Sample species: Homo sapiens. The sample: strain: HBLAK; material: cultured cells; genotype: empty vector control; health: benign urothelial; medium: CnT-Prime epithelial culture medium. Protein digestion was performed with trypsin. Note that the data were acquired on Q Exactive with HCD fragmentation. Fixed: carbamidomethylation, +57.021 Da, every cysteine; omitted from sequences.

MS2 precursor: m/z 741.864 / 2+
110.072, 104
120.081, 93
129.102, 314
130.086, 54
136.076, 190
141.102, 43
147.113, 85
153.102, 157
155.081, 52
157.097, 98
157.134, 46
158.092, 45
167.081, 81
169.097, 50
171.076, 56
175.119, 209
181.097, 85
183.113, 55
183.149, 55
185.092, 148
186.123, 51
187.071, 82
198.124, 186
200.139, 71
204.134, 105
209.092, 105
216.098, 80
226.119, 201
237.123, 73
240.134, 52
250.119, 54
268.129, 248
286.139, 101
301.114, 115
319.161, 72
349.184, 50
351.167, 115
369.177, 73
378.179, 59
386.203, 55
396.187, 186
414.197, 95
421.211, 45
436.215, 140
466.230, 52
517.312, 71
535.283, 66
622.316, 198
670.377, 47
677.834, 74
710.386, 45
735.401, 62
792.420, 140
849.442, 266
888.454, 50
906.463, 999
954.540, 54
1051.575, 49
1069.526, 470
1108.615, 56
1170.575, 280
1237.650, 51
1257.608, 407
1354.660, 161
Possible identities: none found